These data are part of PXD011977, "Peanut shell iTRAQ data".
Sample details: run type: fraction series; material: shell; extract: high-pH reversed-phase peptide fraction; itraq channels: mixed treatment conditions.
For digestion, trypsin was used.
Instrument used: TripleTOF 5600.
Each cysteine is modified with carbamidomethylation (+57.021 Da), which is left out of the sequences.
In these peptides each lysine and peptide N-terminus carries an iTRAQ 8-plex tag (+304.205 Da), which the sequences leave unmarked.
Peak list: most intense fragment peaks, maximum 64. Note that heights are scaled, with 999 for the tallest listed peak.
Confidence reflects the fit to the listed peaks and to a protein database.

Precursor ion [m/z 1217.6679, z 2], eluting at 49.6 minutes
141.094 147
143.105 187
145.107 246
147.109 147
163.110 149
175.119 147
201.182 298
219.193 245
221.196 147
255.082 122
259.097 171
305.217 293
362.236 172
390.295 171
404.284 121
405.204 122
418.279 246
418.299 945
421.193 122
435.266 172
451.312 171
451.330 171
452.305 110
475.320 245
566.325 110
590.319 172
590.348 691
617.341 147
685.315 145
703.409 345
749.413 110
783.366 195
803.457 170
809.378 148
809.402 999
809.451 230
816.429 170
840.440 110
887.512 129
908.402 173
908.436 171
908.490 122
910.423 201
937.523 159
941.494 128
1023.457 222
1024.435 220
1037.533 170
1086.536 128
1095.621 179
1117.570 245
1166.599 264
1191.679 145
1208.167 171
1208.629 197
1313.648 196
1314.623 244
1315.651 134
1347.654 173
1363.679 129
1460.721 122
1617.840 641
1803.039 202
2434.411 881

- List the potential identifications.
  GIDLPSSITEANEWLVTER - 99%

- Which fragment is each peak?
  [(175.119, "y1"), (362.236, "b1"), (405.204, "y3"), (475.320, "b2"), (590.348, "b3"), (803.457, "y6"), (809.402, "y14-NH3^2"), (887.512, "b6"), (1117.570, "y9"), (1208.629, "p-H2O^2"), (1347.654, "y11"), (1460.721, "y12")]